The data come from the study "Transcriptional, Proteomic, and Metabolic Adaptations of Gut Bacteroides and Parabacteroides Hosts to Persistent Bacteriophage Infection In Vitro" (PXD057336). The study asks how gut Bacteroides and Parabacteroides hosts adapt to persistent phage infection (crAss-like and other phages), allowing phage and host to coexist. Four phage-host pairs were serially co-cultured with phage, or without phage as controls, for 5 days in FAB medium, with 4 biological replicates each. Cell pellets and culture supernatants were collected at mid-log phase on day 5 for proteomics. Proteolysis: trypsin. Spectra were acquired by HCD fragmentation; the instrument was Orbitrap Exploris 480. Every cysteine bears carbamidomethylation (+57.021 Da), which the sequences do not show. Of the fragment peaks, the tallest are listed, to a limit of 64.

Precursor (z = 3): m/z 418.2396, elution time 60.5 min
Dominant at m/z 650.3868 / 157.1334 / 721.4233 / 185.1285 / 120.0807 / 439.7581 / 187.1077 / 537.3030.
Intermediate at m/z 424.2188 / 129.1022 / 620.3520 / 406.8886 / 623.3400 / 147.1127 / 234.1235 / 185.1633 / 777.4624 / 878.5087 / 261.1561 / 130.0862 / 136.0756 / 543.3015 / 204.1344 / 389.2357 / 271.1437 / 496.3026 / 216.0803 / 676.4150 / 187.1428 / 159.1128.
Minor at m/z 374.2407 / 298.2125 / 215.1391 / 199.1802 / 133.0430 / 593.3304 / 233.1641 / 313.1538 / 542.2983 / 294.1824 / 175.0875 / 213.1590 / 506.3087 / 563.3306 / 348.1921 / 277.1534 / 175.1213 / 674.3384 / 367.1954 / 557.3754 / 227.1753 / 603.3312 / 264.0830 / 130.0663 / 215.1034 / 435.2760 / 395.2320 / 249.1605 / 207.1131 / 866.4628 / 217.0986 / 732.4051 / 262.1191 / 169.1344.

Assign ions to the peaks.
immonium F at 120.08; y1-H2O at 129.10; y1-NH3 at 130.09; immonium Y at 136.08; y1 at 147.11; a2 at 234.12; b2 at 262.12; y6++ at 389.24; y7++ at 439.76; y8++ at 496.30; y4 at 563.33; y5 at 676.42; y6 at 777.46; y7 at 878.51

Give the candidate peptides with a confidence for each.
NFLTTIRPYK, 99%

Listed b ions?
b2.